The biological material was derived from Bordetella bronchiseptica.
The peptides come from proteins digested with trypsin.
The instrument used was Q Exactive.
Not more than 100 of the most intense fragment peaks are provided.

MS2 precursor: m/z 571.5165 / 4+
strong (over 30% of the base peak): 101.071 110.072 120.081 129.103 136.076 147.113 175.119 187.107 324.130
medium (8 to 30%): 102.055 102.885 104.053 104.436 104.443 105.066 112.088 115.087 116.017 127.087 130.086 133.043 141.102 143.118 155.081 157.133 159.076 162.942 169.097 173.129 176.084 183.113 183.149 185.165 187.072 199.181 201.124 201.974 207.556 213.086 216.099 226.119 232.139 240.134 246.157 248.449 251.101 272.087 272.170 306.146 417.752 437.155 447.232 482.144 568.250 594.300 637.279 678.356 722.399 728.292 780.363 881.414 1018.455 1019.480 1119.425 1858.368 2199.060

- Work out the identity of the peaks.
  {"175.12": "y1+ +R", "246.16": "y2+ +A", "447.23": "y4+ +NS", "594.30": "y5+ +F", "780.36": "y7+ +GE", "881.41": "y8+ +T", "187.07": "b2+ +EG", "324.13": "b3+ +H", "568.25": "b5+ +ML", "728.29": "b6+ +C[Carbamidomethyl]", "102.06": "a1+", "159.08": "a2+", "226.12": "int. GPA", "240.13": "int. PAA", "101.07": "imm. Q", "104.05": "imm. M", "110.07": "imm. H", "112.09": "imm. R-NH3", "120.08": "imm. F", "133.04": "imm. C(cam)"}

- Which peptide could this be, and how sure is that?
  {"EGHMLC[Carbamidomethyl]LGPAAQHTGEFNSAR": "very strong, 99%"}